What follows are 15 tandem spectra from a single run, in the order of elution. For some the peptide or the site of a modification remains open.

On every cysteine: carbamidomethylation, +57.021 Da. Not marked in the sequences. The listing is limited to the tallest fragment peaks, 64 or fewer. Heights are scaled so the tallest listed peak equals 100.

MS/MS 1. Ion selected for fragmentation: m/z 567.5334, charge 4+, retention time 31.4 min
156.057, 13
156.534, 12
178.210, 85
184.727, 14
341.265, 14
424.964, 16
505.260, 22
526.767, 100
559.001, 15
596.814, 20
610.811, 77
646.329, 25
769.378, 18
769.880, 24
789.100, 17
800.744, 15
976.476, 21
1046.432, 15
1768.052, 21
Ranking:
#1 KAEGGGGGGRPGAPAAGDGK[GG]TEQK | tentative, 60%
Annotated peaks: 505.260 y4, 976.476 y8, 526.767 b13²⁺, 610.811 b15²⁺, 646.329 b16²⁺

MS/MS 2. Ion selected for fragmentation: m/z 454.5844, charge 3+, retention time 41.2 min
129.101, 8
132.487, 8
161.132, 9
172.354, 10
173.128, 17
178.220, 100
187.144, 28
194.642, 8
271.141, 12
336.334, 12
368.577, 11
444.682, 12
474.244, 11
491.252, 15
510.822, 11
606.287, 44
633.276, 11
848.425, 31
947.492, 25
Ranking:
#1 ITSIVK[GG]DSSAAR | fairly confident, 90%
Chemical formula: C56H100N18O21; Calculated mass: 1360.7310 Da; Mass error: +0.2 ppm; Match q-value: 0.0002; Protein match: Syntenin-1 (SDCBP, O00560)
Annotated peaks: 491.252 y5, 606.287 y6, 848.425 y7, 947.492 y8, 474.244 y8²⁺, 187.144 a2

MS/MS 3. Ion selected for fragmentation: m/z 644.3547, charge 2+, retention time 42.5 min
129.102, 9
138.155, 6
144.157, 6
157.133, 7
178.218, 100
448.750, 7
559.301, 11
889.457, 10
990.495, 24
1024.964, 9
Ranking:
#1 AIITDSVK[GG]NGR | tentative, 60%
Annotated peaks: 889.457 y7, 990.495 y8, 157.133 a2

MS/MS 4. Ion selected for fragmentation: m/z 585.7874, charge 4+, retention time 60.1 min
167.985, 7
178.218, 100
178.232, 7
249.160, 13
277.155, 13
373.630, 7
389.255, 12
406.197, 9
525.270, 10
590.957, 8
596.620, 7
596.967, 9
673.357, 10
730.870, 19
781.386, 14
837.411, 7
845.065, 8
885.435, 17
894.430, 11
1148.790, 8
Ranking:
#1 IYEFPETDDEEENKLVK[GG]K | leaning, 80%
#2 IYEFPETDDEEENK[GG]LVKK | doubtful, 5%
Too few site-determining ions to place the modification firmly.
Protein match: Septin-7 (SEPTIN7, Q16181)
Annotated peaks (top candidate): 389.255 y2, 673.357 y10²⁺, 730.870 y11²⁺, 781.386 y12²⁺, 894.430 y14²⁺, 596.620 y14³⁺, 277.155 b2, 406.197 b3, 837.411 y13-NH3²⁺, 885.435 y14-H2O²⁺, 249.160 a2

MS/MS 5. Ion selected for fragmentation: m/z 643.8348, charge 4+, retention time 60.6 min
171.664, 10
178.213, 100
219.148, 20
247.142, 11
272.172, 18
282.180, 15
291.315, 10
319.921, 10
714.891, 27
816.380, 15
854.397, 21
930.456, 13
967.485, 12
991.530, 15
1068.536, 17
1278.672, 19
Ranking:
#1 VFQSLPHENK[GG]PLTLSNYQTNK | fairly confident, 90%
Chemical formula: C114H178N32O36; Calculated mass: 2571.3081 Da; Mass error: +0.8 ppm; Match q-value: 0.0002; Protein match: Cystatin-B (CSTB, P04080)
Annotated peaks: 854.397 y7, 967.485 y8, 1068.536 y9, 1278.672 y11, 247.142 b2, 219.148 a2

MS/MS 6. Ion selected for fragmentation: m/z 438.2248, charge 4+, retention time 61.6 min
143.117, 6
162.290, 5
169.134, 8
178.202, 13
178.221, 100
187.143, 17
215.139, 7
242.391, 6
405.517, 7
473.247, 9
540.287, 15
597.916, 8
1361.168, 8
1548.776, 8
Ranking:
#1 TLMMNTLYK[GG]LHDR | fairly confident, 90%
Chemical formula: C75H124N22O22S2; Calculated mass: 1748.8702 Da; Mass error: -0.1 ppm; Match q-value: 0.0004; Protein match: Inner nuclear membrane protein Man1 (LEMD3, Q9Y2U8)
Annotated peaks: 540.287 y4, 473.247 y6²⁺, 215.139 b2, 187.143 a2

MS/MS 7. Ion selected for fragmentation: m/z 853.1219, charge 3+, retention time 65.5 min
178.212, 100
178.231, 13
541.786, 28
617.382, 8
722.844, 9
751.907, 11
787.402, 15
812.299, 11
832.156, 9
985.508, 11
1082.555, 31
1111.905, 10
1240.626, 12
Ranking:
#1 GQAGGK[GG]LHIIEVGTPPTGNQPFPK | tentative, 60%
Annotated peaks: 787.402 y7, 985.508 y9, 1082.555 y10, 541.786 y10²⁺, 1240.626 y12

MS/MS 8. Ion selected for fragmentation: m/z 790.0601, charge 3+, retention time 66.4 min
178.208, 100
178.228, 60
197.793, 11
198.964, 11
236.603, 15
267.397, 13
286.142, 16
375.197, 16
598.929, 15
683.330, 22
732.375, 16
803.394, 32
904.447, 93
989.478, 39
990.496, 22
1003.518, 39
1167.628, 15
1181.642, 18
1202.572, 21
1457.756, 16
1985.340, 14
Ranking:
#1 VAGHSLGYGFVNYVTAK[GG]DAER | fairly confident, 90%
Chemical formula: C105H158N30O33; Calculated mass: 2367.1608 Da; Mass error: -1.0 ppm; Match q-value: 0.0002; Protein match: ELAV-like protein 1 (ELAVL1, Q15717)
Annotated peaks: 375.197 y3, 732.375 y5, 803.394 y6, 904.447 y7, 1003.518 y8, 989.478 b10, 1202.572 b12, 683.330 b13²⁺

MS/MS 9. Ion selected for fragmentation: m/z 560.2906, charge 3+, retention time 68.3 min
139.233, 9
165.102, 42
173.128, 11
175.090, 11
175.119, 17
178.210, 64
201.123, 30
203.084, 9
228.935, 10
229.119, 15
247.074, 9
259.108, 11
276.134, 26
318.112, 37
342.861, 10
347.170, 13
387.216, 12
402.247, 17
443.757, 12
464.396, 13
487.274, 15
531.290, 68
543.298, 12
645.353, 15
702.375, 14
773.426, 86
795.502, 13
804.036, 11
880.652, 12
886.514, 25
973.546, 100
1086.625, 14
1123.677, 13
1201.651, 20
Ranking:
#1 FQAMDISLK[GG]ENLR | confident, 99%
Chemical formula: C72H119N21O23S; Calculated mass: 1677.8508 Da; Mass error: -0.5 ppm; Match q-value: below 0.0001; Protein match: Cell division control protein 45 homolog (CDC45, O75419)
Annotated peaks: 175.119 y1, 402.247 y3, 531.290 y4, 773.426 y5, 387.216 y5²⁺, 886.514 y6, 443.757 y6²⁺, 973.546 y7, 487.274 y7²⁺, 1086.625 y8, 1201.651 y9, 702.375 y11²⁺, 276.134 b2, 347.170 b3, 259.108 b2-NH3, 173.128 internal-IS-CO, 175.090 internal-AM-CO, 201.123 internal-IS, 203.084 internal-AM, 229.119 internal-DI, 247.074 internal-MD, 318.112 internal-AMD

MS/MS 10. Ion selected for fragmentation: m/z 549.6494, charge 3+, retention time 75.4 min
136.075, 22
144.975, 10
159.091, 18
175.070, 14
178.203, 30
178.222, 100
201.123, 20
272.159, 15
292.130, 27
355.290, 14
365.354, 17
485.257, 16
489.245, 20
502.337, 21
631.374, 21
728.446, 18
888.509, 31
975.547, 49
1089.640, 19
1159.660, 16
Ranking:
#1 SSLSIALSSGLEK[GG]LK | fairly confident, 85%
Chemical formula: C71H127N19O25; Calculated mass: 1645.9251 Da; Mass error: +0.8 ppm; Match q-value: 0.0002; Protein match: Rab11 family-interacting protein 5 (RAB11FIP5, Q9BXF6)
Annotated peaks: 502.337 y3, 631.374 y4, 888.509 y7, 975.547 y8, 1159.660 y10, 175.070 b2, 272.159 internal-SIA

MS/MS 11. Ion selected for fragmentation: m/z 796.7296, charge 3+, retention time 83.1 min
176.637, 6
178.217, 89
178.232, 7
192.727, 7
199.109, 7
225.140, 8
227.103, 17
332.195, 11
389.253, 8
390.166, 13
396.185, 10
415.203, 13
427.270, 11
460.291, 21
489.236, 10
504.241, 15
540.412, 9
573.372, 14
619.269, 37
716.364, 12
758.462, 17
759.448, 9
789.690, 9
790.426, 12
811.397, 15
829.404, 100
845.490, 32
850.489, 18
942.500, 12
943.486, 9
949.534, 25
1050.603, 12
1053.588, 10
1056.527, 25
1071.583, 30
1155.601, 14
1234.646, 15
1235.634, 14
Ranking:
#1 FGNAFTEEDSELVVNYIAK[GG]K | leaning, 65%
#2 FGNAFTEEDSELVVNYIAKK[GG] | doubtful, 25%
Too few site-determining ions to place the modification firmly.
Protein match: Tyrosine-protein kinase Mer (MERTK, Q12866)
Annotated peaks (top candidate): 389.253 y2, 460.291 y3, 573.372 y4, 850.489 y6, 949.534 y7

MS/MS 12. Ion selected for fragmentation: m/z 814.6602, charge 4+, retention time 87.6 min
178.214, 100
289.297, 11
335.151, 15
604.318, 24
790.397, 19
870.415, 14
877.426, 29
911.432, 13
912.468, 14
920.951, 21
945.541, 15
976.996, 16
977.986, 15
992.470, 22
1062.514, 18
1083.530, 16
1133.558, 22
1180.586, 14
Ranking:
#1 LHNLAQFEGGESK[GG]VNTLVAAANSLDNLCR | tentative, 60%
Annotated peaks: 335.151 y2, 790.397 y6, 877.426 y7, 1062.514 y9, 1133.558 y10, 976.996 b17²⁺, 911.432 b16-H2O²⁺

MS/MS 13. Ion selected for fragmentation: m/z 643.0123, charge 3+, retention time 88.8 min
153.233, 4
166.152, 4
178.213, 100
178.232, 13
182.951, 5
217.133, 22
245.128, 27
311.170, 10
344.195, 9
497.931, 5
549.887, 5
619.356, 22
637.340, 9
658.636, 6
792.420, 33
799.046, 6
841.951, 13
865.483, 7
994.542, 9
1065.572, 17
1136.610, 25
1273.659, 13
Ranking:
#1 PFVPNVHAAEFVPSFLR | fairly confident, 90%
Chemical formula: C93H135N23O22; Calculated mass: 1926.0152 Da; Mass error: -0.1 ppm
Annotated peaks: 619.356 y5, 865.483 y7, 994.542 y8, 1065.572 y9, 1136.610 y10, 1273.659 y11, 637.340 y11²⁺, 792.420 y14²⁺, 841.951 y15²⁺, 245.128 b2, 344.195 b3, 217.133 a2, 311.170 internal-VPN

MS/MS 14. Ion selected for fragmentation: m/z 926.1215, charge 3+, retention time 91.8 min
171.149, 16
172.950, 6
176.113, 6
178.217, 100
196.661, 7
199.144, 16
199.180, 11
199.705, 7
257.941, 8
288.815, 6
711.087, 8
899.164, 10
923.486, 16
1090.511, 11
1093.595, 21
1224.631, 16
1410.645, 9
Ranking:
#1 VVETEDAYK[GG]FAGQMGIQLFETSAK | tentative, 60%
Annotated peaks: 923.486 y8, 1093.595 y10, 1224.631 y11, 199.144 b2, 171.149 a2

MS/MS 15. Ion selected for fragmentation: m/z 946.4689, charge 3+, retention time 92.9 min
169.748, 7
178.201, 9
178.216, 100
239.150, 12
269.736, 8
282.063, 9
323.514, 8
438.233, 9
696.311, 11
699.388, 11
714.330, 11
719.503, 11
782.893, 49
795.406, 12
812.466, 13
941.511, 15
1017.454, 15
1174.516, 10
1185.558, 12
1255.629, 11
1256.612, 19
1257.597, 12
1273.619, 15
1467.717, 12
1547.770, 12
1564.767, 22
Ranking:
#1 QKPNLGK[GG]YDDPPDWQEILTYFR | leaning, 75%
#2 QK[GG]PNLGKYDDPPDWQEILTYFR | doubtful, 10%
Too few site-determining ions to place the modification firmly.
Protein match: ATP-binding cassette sub-family E member 1 (ABCE1, P61221)
Annotated peaks (top candidate): 699.388 y5, 812.466 y6, 941.511 y7, 1255.629 y9, 1564.767 y12, 782.893 y12²⁺, 1185.558 y18²⁺, 1273.619 b10, 1467.717 b12, 1547.770 y12-NH3, 239.150 b2-H2O, 1256.612 b10-NH3

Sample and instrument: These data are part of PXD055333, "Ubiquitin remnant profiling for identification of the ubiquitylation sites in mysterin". The sample was prepared from Homo sapiens. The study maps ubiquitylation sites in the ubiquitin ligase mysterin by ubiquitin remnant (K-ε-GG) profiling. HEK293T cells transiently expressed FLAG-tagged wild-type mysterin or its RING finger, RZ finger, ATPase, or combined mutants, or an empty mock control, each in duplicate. Sample conditions: strain: HEK293T; material: cells; genotype: mysterin ATPase mutant (K2426A/K2775A) overexpression; extract: K-ε-GG ubiquitin remnant peptide enrichment. Proteolysis: trypsin. MS/MS on Orbitrap Fusion Lumos, fragmentation by HCD.